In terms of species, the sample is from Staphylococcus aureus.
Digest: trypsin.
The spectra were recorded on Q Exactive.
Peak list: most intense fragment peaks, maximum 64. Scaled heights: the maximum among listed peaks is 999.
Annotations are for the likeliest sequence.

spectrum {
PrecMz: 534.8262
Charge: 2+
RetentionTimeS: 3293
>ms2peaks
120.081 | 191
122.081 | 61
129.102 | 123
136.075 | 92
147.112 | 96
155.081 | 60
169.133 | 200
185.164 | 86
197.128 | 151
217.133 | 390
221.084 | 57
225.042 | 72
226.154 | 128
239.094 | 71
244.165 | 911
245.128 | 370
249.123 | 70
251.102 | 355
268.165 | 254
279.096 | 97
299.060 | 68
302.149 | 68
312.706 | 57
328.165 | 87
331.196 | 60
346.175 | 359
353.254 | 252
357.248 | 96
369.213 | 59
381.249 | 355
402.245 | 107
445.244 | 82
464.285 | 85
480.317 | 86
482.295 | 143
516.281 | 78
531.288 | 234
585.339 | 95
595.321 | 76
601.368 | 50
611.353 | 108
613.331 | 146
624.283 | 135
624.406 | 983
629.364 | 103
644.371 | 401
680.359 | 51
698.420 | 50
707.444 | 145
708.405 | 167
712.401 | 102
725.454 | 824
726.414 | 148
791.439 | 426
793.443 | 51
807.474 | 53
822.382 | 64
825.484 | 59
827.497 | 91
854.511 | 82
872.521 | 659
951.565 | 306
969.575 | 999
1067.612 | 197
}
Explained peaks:
y9: 969.575
y6: 624.406
y2: 244.165
y7: 725.454
y8: 872.521
int PF-CO: 217.133
int PF: 245.128
int PFT: 346.175
int PGLI: 381.249
y9-H2O: 951.565
int PGL: 268.165
a2: 169.133
F immonium: 120.081
b2: 197.128
int PFTPGL: 613.331
y7-H2O: 707.444
y2-H2O: 226.154
y1-H2O: 129.102
b7: 712.401
y1: 147.112
y3: 357.248
int PFT-H2O: 328.165
b4: 445.244
y8-H2O: 854.511
int FT: 249.123
int PG: 155.081
b8: 825.484
int TPGL: 369.213
y6(2+): 312.706
b8-H2O: 807.474
Interpretation: VPFTPGLIPK (0.99)
Modified residues: none; Monoisotopic mass: 1067.6379 Da; Precursor error: -0.1 ppm; Protein: UPF0754 membrane protein SAV1846 (SAV1846, Q99T32); Protein's organism: Staphylococcus aureus; Measured neutral mass: 1067.638 Da